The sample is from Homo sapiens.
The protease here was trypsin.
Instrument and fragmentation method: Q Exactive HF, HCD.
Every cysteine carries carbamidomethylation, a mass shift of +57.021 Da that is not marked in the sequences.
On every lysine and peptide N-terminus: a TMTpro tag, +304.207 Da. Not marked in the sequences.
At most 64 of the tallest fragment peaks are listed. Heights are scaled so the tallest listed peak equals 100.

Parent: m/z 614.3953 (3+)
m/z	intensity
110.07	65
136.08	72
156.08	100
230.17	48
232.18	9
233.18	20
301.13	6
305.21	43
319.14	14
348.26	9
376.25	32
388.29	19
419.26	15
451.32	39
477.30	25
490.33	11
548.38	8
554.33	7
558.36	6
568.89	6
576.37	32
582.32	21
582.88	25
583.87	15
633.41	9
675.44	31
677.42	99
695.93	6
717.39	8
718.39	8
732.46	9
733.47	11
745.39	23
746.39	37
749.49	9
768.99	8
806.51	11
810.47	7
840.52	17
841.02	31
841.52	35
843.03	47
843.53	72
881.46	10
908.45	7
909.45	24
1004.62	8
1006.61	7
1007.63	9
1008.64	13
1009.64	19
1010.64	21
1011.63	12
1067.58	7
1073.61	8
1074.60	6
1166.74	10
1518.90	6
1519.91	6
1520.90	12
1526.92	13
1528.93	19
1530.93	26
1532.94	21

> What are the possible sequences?
ATVVGKPEK (99%)

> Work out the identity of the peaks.
m/z 451.32: y1
m/z 677.42: y3
m/z 1166.74: y5
m/z 583.87: y5^2
m/z 633.41: y6^2
m/z 733.47: y8^2
m/z 376.25: b1
m/z 477.30: b2
m/z 576.37: b3
m/z 675.44: b4
m/z 732.46: b5
m/z 582.88: b6^2
m/z 695.93: b8^2
m/z 558.36: b3-H2O
m/z 348.26: a1
m/z 548.38: a3
m/z 305.21: whole tag

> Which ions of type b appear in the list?
b1, b2, b3, b4, b5, b6 and b8.

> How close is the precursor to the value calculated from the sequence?
The error is +2.0 ppm, given a calculated m/z of 614.3941.

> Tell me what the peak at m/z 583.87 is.
m/z 583.87 is due to y5^2, that is, the last 5 residues (GKPEK), charge 2+.